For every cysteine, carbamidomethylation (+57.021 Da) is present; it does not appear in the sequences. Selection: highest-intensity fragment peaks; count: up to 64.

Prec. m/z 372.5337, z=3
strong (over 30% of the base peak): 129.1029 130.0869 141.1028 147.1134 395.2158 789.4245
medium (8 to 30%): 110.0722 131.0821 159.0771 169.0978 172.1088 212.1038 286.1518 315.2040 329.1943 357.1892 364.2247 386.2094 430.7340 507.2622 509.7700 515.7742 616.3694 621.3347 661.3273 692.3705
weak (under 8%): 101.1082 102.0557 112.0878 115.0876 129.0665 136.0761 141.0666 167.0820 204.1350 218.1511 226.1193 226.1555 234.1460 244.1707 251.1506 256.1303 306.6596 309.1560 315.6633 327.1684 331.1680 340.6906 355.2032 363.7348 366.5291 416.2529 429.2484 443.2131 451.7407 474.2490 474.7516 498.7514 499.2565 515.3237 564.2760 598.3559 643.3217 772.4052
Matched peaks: imm(K) 101.1082 | imm(R-NH3) 112.0878 | y1-H2O 129.1029 | y1-NH3 130.0869 | internal AS-CO 131.0821 | internal AS-H2O 141.0666 | a2 141.1028 | y1 147.1134 | internal AS 159.0771 | b2 169.0978 | y2 234.1460 | b3 256.1303 | b4-H2O 309.1560 | b4 327.1684 | p-H2O 3+ 366.5291 | y8-H2O 2+ 386.2094 | y8 2+ 395.2158 | y9 2+ 430.7340 | y10 2+ 474.2490 | y10 2+ 13C 474.7516 | y11 2+ 509.7700 | b7-H2O 564.2760 | y6 621.3347 | y7 692.3705 | y8-NH3 772.4052 | y8 789.4245
Best match: PASAPASRSGSK - 0.99
Formula: C45H78N16O17
Theoretical neutral mass: 1114.5731 Da
Precursor error: +5.5 ppm
Matched intensity: 64%
Bond coverage: 8 of 11
Organism: Homo sapiens
Observed mass: 1114.579 Da
Residues the ladder does not order: S7-G10

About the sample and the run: Taxonomy: Homo sapiens. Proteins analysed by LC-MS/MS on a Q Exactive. Sample conditions: method: Q Exactive, LC-MS/MS. Proteolytic enzyme: trypsin. Fragmentation | HCD.